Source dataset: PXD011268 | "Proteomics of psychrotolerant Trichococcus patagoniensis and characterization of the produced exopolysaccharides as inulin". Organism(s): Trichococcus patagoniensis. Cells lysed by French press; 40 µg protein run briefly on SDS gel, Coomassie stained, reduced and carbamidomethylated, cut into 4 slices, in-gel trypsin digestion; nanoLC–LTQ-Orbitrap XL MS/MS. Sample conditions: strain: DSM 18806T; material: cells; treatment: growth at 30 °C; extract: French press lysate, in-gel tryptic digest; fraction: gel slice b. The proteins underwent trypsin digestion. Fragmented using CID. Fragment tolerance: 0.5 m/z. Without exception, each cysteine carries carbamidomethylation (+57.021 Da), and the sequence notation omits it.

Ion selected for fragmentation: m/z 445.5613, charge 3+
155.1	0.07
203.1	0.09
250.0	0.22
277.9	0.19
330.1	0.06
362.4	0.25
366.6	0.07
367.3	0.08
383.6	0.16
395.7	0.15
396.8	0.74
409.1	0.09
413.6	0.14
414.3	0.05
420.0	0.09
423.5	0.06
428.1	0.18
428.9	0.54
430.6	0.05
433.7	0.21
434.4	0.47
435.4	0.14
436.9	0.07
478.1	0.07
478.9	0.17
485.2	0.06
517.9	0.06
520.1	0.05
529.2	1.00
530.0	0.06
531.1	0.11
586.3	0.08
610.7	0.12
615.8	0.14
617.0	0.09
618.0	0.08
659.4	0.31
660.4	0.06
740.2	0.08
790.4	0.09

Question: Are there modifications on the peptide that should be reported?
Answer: No, there is none to report.

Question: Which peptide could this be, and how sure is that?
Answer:
#1 NYTSVAITGSHGK: very high

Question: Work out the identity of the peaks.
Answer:
m/z 529.2: y11++
m/z 250.0: a2
m/z 277.9: b2
m/z 428.1: y4
m/z 478.9: y10++
m/z 610.7: y12++
m/z 485.2: y5